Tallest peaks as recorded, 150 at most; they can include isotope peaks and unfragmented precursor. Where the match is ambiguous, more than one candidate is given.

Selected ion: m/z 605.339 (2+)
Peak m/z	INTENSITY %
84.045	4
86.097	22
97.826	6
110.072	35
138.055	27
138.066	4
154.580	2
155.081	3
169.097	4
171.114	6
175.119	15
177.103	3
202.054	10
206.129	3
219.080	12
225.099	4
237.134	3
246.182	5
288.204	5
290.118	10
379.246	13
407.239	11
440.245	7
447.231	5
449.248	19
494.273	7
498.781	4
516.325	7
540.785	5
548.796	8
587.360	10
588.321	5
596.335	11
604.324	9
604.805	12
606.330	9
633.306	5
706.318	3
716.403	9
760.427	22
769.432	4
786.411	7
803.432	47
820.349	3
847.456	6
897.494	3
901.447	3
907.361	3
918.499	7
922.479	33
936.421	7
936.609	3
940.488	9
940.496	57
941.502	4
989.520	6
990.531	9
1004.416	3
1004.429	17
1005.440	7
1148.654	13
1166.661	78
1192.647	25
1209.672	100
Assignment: LGVHSEAGK(+43.01)LR
Reliability: high
Elemental formula: C51H88N18O16; Share of listed intensity explained: 50%; Bond coverage: 9 of 10
Fragment matches: 1209.672 is prec, 940.496 is y8, 803.432 is y7, 110.072 is immonium H, 922.479 is b9, 86.097 is immonium L/I, 175.119 is y1, 379.246 is a4, 407.239 is b4, 596.335 is prec-H2O++, 587.360 is y5, 716.403 is y6, 548.796 is y10++, 494.273 is b5, 516.325 is y4, 786.411 is y7-NH3, 171.114 is b2, 288.204 is y2, 941.502 is y8 M+1, 84.045 is immonium E-H2O

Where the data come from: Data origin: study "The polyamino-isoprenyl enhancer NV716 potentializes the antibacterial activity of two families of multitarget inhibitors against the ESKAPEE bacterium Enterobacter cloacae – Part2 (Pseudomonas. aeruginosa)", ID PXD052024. The sample originates from Pseudomonas aeruginosa BWHPSA046. Conditions of this sample: strain: PAO1; material: total cell lysate; extract: streptavidin enrichment of desthiobiotin-clicked proteins. Proteolytic enzyme: trypsin. Recorded on Q Exactive Plus. Fragment peaks have been charge-reduced to 1+ wherever their charge could be determined.